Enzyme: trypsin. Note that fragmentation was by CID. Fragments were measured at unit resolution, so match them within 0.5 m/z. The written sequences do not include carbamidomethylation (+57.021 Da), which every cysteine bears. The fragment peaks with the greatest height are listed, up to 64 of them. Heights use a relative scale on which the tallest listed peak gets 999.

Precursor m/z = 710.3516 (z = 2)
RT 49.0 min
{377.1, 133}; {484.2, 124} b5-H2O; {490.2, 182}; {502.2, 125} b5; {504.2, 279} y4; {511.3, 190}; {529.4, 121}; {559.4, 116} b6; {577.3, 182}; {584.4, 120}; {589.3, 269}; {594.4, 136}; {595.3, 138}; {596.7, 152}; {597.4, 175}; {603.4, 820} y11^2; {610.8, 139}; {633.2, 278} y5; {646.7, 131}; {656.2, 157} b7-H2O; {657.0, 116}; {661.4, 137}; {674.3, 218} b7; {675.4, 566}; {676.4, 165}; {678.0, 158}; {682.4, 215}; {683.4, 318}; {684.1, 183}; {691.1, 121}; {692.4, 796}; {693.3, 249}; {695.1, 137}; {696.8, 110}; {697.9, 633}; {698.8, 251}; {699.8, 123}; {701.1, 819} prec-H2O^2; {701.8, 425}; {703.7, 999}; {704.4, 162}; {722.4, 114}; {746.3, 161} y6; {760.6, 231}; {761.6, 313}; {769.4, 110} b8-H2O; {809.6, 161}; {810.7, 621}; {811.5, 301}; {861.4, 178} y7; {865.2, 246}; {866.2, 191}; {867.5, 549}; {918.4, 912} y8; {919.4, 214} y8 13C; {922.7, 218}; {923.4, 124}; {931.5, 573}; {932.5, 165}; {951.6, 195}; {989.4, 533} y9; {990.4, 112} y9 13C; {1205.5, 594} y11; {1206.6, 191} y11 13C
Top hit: TLSEAGDIESLER, probability 0.99
Mods: none
Calculated mass: 1418.6889 Da
Explained intensity: 33%
Neutral mass: 1418.689 Da